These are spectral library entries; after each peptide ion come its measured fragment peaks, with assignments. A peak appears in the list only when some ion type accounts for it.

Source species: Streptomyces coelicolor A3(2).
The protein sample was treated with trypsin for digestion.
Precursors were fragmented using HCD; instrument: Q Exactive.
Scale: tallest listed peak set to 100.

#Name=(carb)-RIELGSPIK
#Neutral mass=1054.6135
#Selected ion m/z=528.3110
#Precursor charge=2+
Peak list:
112.087: 10 imm(R-NH3)
129.101: 100 y1-H2O
130.085: 84 y1-NH3
147.112: 66 y1
183.148: 42 internal-PI-CO
200.113: 8 b1
211.143: 10 internal-PI
251.149: 18 y5²⁺
260.196: 7 y2
296.168: 8 b2-NH3
357.247: 19 y3
414.248: 6 a3
425.211: 22 b3-NH3
442.237: 37 b3
519.798: 23 prec-NH3²⁺
555.322: 9 b4
595.316: 8 b5-NH3
612.349: 33 b5
671.377: 37 a6
681.363: 54 b6-H2O
682.348: 54 b6-NH3
699.373: 100 b6
838.510: 8 y8-H2O
881.511: 32 a8
909.514: 7 b8
$$$$
Reliability: 90%

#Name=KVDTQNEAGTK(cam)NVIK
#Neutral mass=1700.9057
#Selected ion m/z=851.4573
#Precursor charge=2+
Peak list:
101.071: 5 imm(Q)
129.101: 100 y1-H2O
130.085: 9 y1-NH3
147.112: 10 y1
200.173: 8 a2
210.158: 5 b2-H2O
228.169: 8 b2
260.194: 25 y2
343.194: 12 b3
473.305: 11 y4
663.815: 10 b12-NH3²⁺
672.326: 51 b12²⁺
721.860: 36 b13²⁺
729.361: 8 y13-NH3²⁺
787.401: 7 y14²⁺
816.485: 22 y7
842.948: 10 prec-NH3²⁺
886.428: 6 b8
887.527: 18 y8
1016.561: 10 y9
1044.478: 6 b10
1130.599: 21 y10
$$$$
Reliability: 90%

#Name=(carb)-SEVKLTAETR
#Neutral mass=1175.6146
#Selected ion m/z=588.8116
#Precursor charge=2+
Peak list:
102.055: 24 imm(E)
112.086: 4 imm(R-NH3)
131.044: 5 b1
145.096: 4 internal-TA-CO
158.091: 11 y1-NH3
173.091: 6 internal-TA
175.118: 22 y1
228.169: 13 internal-VK
242.075: 48 b2-H2O
259.138: 11 y2-NH3
260.085: 12 b2
276.164: 60 y2
302.132: 4 internal-TAE
331.159: 6 a3
359.153: 8 b3
401.227: 3 y7-NH3²⁺
405.204: 5 y3
409.737: 10 y7²⁺
459.272: 4 y8²⁺
476.242: 16 y4
514.790: 3 y9-H2O²⁺
559.279: 3 y5-H2O
577.289: 64 y5
672.365: 7 y6-H2O
673.353: 5 y6-NH3
690.372: 100 y6
800.451: 3 y7-H2O
818.465: 59 y7
917.535: 14 y8
$$$$
Reliability: 90%

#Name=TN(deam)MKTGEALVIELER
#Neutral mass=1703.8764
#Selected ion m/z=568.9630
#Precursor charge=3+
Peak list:
102.055: 13 imm(E)
112.086: 8 imm(R-NH3)
158.092: 13 y1-NH3
159.075: 4 internal-TG
175.118: 66 y1
185.163: 22 internal-LV-CO
187.070: 3 internal-GE
213.158: 8 internal-LV
215.138: 28 internal-IE-CO
217.080: 5 b2
243.132: 23 internal-IE
260.141: 3 internal-MK
287.133: 10 y2-NH3
288.115: 3 internal-TGE
304.161: 5 y2
342.200: 4 internal-VIE
359.154: 9 internal-TGEA
400.217: 8 y3-NH3
417.243: 32 y3
528.274: 10 y4-H2O
546.283: 56 y4
642.339: 3 y5-NH3
659.367: 100 y5
758.435: 44 y6
834.362: 19 b8
947.448: 15 b9
$$$$
Reliability: 90%